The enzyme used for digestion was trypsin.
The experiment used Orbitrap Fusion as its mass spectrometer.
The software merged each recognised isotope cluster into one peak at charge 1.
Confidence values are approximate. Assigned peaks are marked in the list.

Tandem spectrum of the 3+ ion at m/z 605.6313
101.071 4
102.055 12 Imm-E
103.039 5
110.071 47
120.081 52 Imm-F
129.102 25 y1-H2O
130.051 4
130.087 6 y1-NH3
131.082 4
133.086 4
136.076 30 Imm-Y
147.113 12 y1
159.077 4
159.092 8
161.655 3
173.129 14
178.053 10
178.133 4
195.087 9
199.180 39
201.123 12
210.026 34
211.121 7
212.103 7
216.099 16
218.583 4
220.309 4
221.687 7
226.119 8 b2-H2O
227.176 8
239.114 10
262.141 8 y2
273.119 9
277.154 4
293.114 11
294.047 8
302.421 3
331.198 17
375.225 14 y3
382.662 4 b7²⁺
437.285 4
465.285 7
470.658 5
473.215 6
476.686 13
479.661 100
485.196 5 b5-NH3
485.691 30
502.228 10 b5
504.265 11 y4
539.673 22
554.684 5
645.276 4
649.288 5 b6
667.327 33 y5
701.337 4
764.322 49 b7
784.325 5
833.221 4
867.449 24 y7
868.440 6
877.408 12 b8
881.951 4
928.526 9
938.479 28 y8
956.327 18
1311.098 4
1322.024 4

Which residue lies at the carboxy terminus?
K (lysine).

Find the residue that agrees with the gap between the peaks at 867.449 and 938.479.
The match is alanine (A): gap 71.030, residue mass 71.037.

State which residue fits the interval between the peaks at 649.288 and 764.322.
The interval measures 115.034 and matches aspartate (D), residue mass 115.027.

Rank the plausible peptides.
DKGSNFDIASIYELDK (prob. 99%)

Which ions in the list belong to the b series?
b5, b6, b7 and b8.

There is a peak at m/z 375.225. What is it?
For m/z 375.225, the assignment is y3: the last 3 residues (LDK), charge 1+.

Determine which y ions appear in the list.
y1, y2, y3, y4, y5, y7 and y8.

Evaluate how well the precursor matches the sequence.
Theory gives m/z 605.6317; the error is then -0.7 ppm.